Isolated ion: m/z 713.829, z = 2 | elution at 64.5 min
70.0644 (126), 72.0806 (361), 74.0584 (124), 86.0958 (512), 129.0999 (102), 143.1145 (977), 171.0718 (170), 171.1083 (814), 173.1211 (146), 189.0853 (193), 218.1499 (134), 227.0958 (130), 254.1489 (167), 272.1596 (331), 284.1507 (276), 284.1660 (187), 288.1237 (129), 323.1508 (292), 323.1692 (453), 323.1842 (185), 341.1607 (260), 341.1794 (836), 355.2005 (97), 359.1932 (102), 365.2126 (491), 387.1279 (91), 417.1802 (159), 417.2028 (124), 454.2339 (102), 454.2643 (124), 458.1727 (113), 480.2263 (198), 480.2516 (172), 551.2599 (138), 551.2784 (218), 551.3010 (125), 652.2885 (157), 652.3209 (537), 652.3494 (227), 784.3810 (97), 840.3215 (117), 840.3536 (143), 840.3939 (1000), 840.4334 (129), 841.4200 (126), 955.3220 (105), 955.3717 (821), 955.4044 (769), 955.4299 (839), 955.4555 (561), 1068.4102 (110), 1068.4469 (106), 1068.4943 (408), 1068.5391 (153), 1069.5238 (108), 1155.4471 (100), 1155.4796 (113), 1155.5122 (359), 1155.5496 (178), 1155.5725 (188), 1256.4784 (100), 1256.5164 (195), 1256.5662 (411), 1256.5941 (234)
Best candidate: AVTSIDGMTADFAK
Confidence in the match: 0.99
Not ruled out: none found
Modified residues: none
Formula: C61H99N15O22S
Theoretical neutral mass: 1425.6810 Da
Intensity explained: 53%
Cleavages seen: 10 of 13
Protein match: GMP synthase [glutamine-hydrolyzing] (guaA, A5VLY3)
Measured neutral mass: 1425.643 Da
Stretches of unproven order: A1-V2, G7-M8, A13-K14
Ion assignments: immonium V at 72.0806; immonium T at 74.0584; immonium L/I at 86.0958; y1-18 at 129.0999; a2 at 143.1145; b2 at 171.1083; int. TS at 189.0853; y2 at 218.1499; b3-18 at 254.1489; b3 at 272.1596; int. TAD at 288.1237; b4-18 at 341.1794; b4 at 359.1932; y3 at 365.2126; int. IDGM at 417.1802; int. TSID at 417.2028; b5-18 at 454.2643; y4 at 480.2516; y5 at 551.2784; y6 at 652.3209; y8 at 840.3939; y9 at 955.4299; y10 at 1068.4943; y11 at 1155.5496; y12 at 1256.5941

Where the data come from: Experimental condition: organism: Lactobacillus reuteri; strain: ATCC 23272; material: cell pellet; time: 60 h growth; medium: MRS broth, anaerobic. The peptides result from digestion with trypsin. Note that the instrument was TripleTOF 5600.